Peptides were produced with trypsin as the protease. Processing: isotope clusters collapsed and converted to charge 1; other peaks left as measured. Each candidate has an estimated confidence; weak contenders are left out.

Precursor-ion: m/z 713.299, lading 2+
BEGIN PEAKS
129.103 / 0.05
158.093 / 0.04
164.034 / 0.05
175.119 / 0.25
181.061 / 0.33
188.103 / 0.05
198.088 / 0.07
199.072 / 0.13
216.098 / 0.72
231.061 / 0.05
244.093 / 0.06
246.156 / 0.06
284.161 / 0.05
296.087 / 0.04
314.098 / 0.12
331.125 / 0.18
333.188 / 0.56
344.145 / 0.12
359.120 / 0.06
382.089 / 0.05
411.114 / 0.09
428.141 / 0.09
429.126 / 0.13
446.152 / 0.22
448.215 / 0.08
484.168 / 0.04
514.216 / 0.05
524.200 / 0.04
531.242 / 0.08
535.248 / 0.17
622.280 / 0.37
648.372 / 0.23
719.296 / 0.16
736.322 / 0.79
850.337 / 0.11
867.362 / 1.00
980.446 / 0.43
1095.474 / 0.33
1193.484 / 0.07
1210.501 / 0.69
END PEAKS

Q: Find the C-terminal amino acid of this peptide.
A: Arginine (R).

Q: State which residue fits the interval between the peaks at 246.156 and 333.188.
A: The interval measures 87.032 and matches serine (S), residue mass 87.032.

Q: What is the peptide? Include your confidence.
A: SQDDLMNSSDSAR (99%)

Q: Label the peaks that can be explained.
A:
* 175.119 = y1
* 246.156 = y2
* 333.188 = y3
* 448.215 = y4
* 535.248 = y5
* 622.280 = y6
* 736.322 = y7
* 867.362 = y8
* 980.446 = y9
* 1095.474 = y10
* 1210.501 = y11
* 216.098 = b2
* 331.125 = b3
* 446.152 = b4
* 158.093 = y1-NH3
* 719.296 = y7-NH3
* 850.337 = y8-NH3
* 1193.484 = y11-NH3
* 198.088 = b2-H2O
* 199.072 = b2-NH3
* 314.098 = b3-NH3
* 428.141 = b4-H2O
* 429.126 = b4-NH3
* 188.103 = a2
* 231.061 = internal DD
* 244.093 = internal QD
* 344.145 = internal DDL
* 359.120 = internal QDD

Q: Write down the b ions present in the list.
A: b2, b3 and b4.

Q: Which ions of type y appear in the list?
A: y1, y2, y3, y4, y5, y6, y7, y8, y9, y10 and y11.

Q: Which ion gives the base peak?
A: What appears at m/z 867.362 is y8, namely the last 8 residues (MNSSDSAR), charge 1+.

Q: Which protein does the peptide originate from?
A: SFRICE_000228 (SFRICE_000228, A0A2H1V354, Spodoptera frugiperda), residues 235 to 247 (not unique: other genes encoding it, 1).